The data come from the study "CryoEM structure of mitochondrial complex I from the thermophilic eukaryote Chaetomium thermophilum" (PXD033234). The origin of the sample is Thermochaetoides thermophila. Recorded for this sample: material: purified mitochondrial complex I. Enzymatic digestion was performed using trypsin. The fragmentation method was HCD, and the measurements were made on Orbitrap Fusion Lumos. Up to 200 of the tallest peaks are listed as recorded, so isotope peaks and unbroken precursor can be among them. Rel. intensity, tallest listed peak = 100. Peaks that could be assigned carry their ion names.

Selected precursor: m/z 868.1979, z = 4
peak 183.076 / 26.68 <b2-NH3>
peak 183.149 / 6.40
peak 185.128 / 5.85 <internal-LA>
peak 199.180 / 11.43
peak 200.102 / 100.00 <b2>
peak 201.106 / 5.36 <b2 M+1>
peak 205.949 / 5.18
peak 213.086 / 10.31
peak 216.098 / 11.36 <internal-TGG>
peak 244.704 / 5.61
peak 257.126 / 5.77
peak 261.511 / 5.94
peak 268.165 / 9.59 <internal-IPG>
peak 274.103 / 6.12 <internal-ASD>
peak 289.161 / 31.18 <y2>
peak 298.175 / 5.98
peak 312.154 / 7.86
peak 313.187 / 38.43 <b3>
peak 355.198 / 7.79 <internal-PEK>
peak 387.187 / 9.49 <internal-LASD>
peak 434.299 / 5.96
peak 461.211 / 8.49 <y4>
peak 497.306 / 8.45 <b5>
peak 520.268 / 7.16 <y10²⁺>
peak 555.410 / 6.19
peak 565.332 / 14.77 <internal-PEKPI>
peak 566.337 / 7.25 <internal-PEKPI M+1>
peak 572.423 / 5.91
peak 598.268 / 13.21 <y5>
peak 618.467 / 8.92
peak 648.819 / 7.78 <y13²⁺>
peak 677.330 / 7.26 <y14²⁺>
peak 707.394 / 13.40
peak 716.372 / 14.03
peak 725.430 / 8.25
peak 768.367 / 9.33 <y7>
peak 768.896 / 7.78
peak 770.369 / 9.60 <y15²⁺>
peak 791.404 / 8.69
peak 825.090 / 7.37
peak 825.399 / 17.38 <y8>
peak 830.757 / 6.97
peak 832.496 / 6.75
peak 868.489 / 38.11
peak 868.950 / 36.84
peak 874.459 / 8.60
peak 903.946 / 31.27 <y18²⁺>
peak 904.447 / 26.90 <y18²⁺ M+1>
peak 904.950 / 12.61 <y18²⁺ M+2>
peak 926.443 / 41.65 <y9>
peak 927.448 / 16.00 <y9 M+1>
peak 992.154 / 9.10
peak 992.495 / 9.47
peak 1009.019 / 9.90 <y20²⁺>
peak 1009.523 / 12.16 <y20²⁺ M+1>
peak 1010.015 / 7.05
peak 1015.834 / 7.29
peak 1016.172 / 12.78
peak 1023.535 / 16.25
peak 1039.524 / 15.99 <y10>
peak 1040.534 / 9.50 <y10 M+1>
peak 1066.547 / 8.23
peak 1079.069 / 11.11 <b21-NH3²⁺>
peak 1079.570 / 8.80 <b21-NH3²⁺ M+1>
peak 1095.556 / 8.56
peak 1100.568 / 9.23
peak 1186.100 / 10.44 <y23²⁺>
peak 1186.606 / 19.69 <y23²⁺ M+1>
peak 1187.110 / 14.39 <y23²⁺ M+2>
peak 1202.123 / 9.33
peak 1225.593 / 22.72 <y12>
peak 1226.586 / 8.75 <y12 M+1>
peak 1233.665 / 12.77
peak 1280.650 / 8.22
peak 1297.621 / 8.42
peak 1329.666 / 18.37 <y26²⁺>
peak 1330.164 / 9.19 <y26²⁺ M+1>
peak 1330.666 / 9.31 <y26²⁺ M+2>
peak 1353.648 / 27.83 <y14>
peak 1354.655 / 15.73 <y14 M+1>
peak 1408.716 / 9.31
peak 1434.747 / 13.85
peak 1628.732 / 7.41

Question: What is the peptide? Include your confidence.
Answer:
1. AQILASDIGETPEKPIPGLWGAGEITGGIHGDNR | confident

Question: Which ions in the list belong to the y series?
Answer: y2, y4, y5, y7, y8, y9, y10, y12, y13, y14, y15, y18, y20, y23 and y26.

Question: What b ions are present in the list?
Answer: b2, b3 and b5.